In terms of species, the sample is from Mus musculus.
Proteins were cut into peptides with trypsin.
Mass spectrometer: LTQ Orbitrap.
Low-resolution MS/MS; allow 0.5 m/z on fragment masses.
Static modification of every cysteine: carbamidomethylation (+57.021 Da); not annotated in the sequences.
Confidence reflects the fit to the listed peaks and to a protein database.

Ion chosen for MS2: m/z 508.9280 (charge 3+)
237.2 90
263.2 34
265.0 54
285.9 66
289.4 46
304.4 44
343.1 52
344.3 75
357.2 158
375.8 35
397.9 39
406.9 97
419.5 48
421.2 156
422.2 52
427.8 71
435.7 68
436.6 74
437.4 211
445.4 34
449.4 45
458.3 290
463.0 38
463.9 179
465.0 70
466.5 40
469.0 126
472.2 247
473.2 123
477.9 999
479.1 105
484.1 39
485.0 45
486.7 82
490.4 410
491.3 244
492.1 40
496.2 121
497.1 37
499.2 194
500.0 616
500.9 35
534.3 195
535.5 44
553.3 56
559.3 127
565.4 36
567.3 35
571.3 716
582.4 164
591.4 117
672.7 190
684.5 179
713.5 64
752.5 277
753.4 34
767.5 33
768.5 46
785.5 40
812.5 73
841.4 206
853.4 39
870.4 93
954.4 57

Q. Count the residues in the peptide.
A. Residues: 13.

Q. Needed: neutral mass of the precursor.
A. The calculation (m/z − 1.00728) × 3 returns 1523.762 Da.

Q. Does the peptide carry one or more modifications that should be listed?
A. Yes, namely a heavy SILAC label on R13.

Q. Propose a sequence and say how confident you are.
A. HSSLAGCQIINYR[+6.0201]
Est. probability: 0.99

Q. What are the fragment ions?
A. y_2 (344.3), b_7^2+ (357.2), y_6^2+ (406.9), b_8^2+ (421.2), y_3 (458.3), b_9-H2O^2+ (469.0), b_9^2+ (477.9), y_7^2+ (486.7), b_5 (496.2), b_5 isotope (497.1), b_10^2+ (534.3), b_6 (553.3), y_4 (571.3), b_11-H2O^2+ (582.4), b_11^2+ (591.4), y_5 (684.5), b_7 (713.5), y_6 (812.5), b_8 (841.4), b_9 (954.4)